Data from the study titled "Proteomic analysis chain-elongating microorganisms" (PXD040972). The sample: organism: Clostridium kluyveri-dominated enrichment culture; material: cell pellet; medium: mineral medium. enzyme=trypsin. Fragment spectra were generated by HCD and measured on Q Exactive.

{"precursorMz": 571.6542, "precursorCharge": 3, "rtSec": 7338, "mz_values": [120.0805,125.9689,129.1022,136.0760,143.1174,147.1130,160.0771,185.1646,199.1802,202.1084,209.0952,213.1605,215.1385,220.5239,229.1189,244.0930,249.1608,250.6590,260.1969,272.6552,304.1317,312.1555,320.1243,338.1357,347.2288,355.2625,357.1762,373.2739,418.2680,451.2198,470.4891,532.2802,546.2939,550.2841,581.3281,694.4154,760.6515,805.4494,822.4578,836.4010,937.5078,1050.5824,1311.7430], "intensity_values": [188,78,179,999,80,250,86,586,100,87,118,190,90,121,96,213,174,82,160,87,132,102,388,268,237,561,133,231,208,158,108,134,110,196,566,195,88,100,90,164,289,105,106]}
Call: VISSYIIDQIYASLK
P(correct): 99%
Formula: C80H129N17O24; Mass error: +0.7 ppm; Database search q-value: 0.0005; Measured neutral mass: 1711.941 Da
Assigned peaks:
mz,ion
147.1130,y1
260.1969,y2
347.2288,y3
418.2680,y4
581.3281,y5
694.4154,y6
822.4578,y7
937.5078,y8
1050.5824,y9
213.1605,b2
550.2841,b5
129.1022,y1-H2O
805.4494,y7-NH3
532.2802,b5-H2O
185.1646,a2
229.1189,ID internal
244.0930,DQ internal
320.1243,SSY-H2O internal
338.1357,SSY internal
357.1762,IDQ internal
451.2198,ISSY internal
136.0760,Imm-Y